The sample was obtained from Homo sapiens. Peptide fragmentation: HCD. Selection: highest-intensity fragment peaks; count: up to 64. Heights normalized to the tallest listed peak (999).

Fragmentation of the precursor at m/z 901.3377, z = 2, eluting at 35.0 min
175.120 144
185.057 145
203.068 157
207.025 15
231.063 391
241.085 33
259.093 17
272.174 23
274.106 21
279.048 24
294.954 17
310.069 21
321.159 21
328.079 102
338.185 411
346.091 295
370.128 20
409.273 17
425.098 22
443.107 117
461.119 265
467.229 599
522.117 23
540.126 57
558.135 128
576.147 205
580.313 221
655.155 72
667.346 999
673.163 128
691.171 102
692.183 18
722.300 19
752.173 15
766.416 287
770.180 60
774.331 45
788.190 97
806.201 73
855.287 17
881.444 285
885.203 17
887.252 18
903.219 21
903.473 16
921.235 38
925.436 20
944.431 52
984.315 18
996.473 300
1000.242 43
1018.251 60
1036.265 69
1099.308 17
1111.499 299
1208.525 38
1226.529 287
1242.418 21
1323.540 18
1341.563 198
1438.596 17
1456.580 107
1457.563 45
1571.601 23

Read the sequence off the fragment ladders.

The neutral mass of the precursor (m/z 901.3377, 2+) is 1800.661 Da.

y ladder from the C-terminus, baseline water + proton = 19.018:
y1 175.120: +156.102 = R
y2 338.185: +163.065 = Y
y3 467.229: +129.044 = E
y4 580.313: +113.084 = L/I
y5 667.346: +87.033 = S
y6 766.416: +99.070 = V
y7 881.444: +115.028 = D
y8 996.473: +115.029 = D
y9 1111.499: +115.026 = D
y10 1226.529: +115.030 = D
y11 1341.563: +115.034 = D
y12 1456.580: +115.017 = D
y13 1571.601: +115.021 = D
Subtracting the last y ion from MH+: 230.07 = possibly D + D

b ions read from the N-terminal end; the starting point is a proton (1.007):
b2 231.063: +230.056 = possibly D + D
b3 346.091: +115.028 = D
b4 461.119: +115.028 = D
b5 576.147: +115.028 = D
b6 691.171: +115.024 = D
b7 806.201: +115.030 = D
b8 921.235: +115.034 = D
b9 1036.265: +115.030 = D

Reading, N- to C-terminus: <gap 230.056>DDDDDDDVSLEYR (unresolved stretches are given as masses). L is written for L/I.

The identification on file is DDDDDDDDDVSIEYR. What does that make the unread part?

- DD: calculated 230.054, observed 230.056
Total: 1800.645 Da calculated, 1800.661 Da from the precursor.

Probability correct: 99%
Fragment ions: 667.346 [y5], 467.229 [y3], 338.185 [y2], 231.063 [b2], 996.473 [y8], 1111.499 [y9], 346.091 [b3], 1226.529 [y10], 766.416 [y6], 881.444 [y7], 461.119 [b4], 580.313 [y4], 576.147 [b5], 1341.563 [y11], 203.068 [a2], 175.120 [y1], 558.135 [b5-H2O], 673.163 [b6-H2O], 443.107 [b4-H2O], 1456.580 [y12], 328.079 [b3-H2O], 691.171 [b6], 788.190 [b7-H2O], 806.201 [b7], 1036.265 [b9], 1018.251 [b9-H2O], 921.235 [b8], 1208.525 [y10-H2O], 1571.601 [y13], 903.219 [b8-H2O], 321.159 [y2-NH3], 1323.540 [y11-H2O]